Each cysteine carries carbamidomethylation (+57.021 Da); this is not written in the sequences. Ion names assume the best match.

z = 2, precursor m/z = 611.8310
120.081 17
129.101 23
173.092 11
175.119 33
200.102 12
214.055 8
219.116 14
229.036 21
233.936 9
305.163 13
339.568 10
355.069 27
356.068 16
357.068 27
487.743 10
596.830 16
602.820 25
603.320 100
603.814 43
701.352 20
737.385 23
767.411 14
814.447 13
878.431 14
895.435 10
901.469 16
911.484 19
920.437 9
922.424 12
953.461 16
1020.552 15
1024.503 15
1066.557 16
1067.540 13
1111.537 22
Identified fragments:
175.119	y1
737.385	y6
953.461	y8
1066.557	y9
701.352	b6
814.447	b7
901.469	b8
305.163	y2-NH3
602.820	p-H2O++
603.320	p-NH3++
120.081	imm F
Hits:
1) RLSESQLSFR (prob. 99%)
Modified residues: none
Monoisotopic mass: 1221.6466 Da
Error: +0.7 ppm
Matched intensity: 43%
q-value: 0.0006
From protein: RNA-binding protein 14 (RBM14, Q96PK6)
Position in protein: 616-625
Species: Homo sapiens
Measured neutral mass: 1221.647 Da
Stretches of unproven order: S3-E4, S5-Q6

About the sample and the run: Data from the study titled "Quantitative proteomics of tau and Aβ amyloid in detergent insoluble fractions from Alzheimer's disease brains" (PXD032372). Taxon: Homo sapiens. Recorded for this sample: material: frontal cortex; clinical group: Alzheimer's disease. Cleavage enzyme: trypsin. Acquisition: HCD on Orbitrap Eclipse.